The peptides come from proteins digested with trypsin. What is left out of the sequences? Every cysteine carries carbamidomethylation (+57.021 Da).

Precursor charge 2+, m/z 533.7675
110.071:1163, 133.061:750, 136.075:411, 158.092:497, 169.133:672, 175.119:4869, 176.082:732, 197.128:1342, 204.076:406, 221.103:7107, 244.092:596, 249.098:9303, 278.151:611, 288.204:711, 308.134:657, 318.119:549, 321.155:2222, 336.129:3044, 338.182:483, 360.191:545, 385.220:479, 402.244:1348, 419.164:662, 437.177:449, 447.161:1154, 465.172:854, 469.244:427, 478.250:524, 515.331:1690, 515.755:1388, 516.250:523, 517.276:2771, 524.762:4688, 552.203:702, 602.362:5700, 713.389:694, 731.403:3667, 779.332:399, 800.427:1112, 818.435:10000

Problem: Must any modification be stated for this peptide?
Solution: Yes, modified as follows: cyclisation to pyroglutamate on the N-terminus.

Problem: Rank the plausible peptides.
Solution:
- (-17.03)-QHSESLNIR - confident

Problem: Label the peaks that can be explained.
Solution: y7 (818.435) | b2 (249.098) | a2 (221.103) | y5 (602.362) | y1 (175.119) | precursor-18^2 (524.762) | y6 (731.403) | b3 (336.129) | y4 (515.331) | y3 (402.244) | imm. H (110.071) | b4-18 (447.161) | y7-18 (800.427) | b4 (465.172) | y2 (288.204) | b5 (552.203) | y6-18 (713.389) | a3 (308.134) | b3-18 (318.119) | y8^2 (478.250) | y1-17 (158.092) | y3-17 (385.220) | a4 (437.177) | y8-18^2 (469.244) | b7 (779.332)

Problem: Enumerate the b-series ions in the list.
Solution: b2, b3, b4, b5 and b7.

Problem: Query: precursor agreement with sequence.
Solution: By calculation the m/z is 533.7674, which means an error of +0.1 ppm.